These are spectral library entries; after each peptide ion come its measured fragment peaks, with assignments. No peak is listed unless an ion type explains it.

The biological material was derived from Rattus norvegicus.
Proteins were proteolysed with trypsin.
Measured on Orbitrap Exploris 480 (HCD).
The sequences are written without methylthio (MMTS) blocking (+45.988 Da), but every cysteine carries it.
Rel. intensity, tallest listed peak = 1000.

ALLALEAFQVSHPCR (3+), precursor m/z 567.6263
120.081 : 85 imm F
157.133 : 1000 a2
175.119 : 96 y1
185.128 : 931 b2
187.108 : 361 internal-VS
199.180 : 52 internal-LL-CO
201.087 : 44 internal-EA
215.139 : 54 internal-LE-CO
227.176 : 28 internal-LL
243.134 : 150 internal-LE
276.134 : 74 internal-FQ
298.212 : 312 b3
314.170 : 211 internal-ALE
347.172 : 72 internal-AFQ
369.249 : 141 b4
375.203 : 26 internal-FQV
385.209 : 111 internal-ALEA
421.168 : 399 y3
436.697 : 32 y7++
476.215 : 38 internal-EAFQ
510.232 : 150 y8++
545.749 : 254 y9++
558.228 : 165 y4
601.261 : 112 y10-H2O++
610.268 : 310 y10++
645.259 : 440 y5
658.301 : 32 y11-NH3++
666.813 : 314 y11++
702.329 : 295 y12++
744.328 : 383 y6
758.878 : 132 y13++
855.366 : 33 y7-NH3
872.386 : 329 y7
1019.456 : 261 y8
1090.495 : 245 y9
1219.545 : 152 y10
Certainty: confident

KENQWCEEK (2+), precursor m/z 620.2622
129.102 : 1000 y1-H2O
130.086 : 218 y1-NH3
147.113 : 458 y1
240.135 : 141 b2-H2O
258.146 : 326 b2
276.155 : 367 y2
483.219 : 81 b4-NH3
554.199 : 110 y4
611.745 : 256 parent-NH3++
686.327 : 78 b5
740.278 : 123 y5
868.344 : 77 y6
982.376 : 287 y7
1093.421 : 137 b8
1111.418 : 363 y8
Certainty: confident

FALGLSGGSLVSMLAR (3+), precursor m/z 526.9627
120.081 : 294 imm F
143.118 : 37 internal-LG-CO
171.114 : 27 internal-LG
173.129 : 47 internal-LS-CO
175.119 : 110 y1
185.165 : 30 internal-LV-CO
187.108 : 26 internal-VS
191.086 : 39 internal-SM-CO
191.118 : 123 a2
201.123 : 56 internal-LS
213.160 : 24 internal-LV
219.082 : 31 internal-SM
219.113 : 136 b2
229.129 : 27 y2-NH3
242.150 : 25 internal-ALG
246.156 : 87 y2
332.200 : 24 b3
342.215 : 26 y3-NH3
355.234 : 19 internal-ALGL
359.240 : 161 y3
389.220 : 51 b4
474.310 : 26 a5
490.281 : 174 y4
502.307 : 55 b5
560.296 : 22 y5-NH3
571.323 : 38 b6-H2O
577.313 : 1000 y5
658.374 : 31 y6-H2O
676.381 : 464 y6
703.385 : 37 b8
762.419 : 21 a9
772.399 : 144 b9-H2O
789.472 : 51 y7
790.404 : 94 b9
876.500 : 18 y8
885.488 : 72 b10-H2O
903.489 : 27 b10
972.531 : 21 y10-H2O
990.545 : 32 y10
1059.570 : 18 y11-H2O
1077.570 : 54 y11
Certainty: confident

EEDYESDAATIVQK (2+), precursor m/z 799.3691
129.103 : 114 y1-H2O
136.076 : 970 imm Y
147.113 : 226 y1
228.134 : 106 internal-VQ
231.097 : 272 a2
241.082 : 273 b2-H2O
251.103 : 206 internal-DY-CO
258.145 : 148 y2-NH3
259.092 : 213 b2
275.171 : 186 y2
279.099 : 76 internal-DY
293.113 : 129 internal-YE
356.109 : 487 b3-H2O
374.118 : 232 b3
374.239 : 355 y3
408.141 : 73 internal-EDY
519.176 : 97 b4-H2O
588.373 : 230 y5
648.214 : 89 b5-H2O
659.408 : 221 y6
730.451 : 262 y7
790.861 : 819 parent-NH3++
845.473 : 253 y8
932.503 : 1000 y9
1043.534 : 144 y10-H2O
1061.548 : 643 y10
1224.621 : 173 y11
1339.651 : 228 y12
Certainty: confident

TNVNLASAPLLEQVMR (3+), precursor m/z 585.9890
175.119 : 345 y1
216.098 : 396 b2
306.158 : 171 y2
405.228 : 159 y3
493.279 : 525 y8++
533.287 : 371 y4
542.290 : 180 b5
596.309 : 114 b6-NH3
662.329 : 853 y5
682.355 : 173 b7-H2O
683.334 : 179 b7-NH3
771.403 : 241 b8
775.414 : 1000 y6
985.554 : 697 y8
Certainty: confident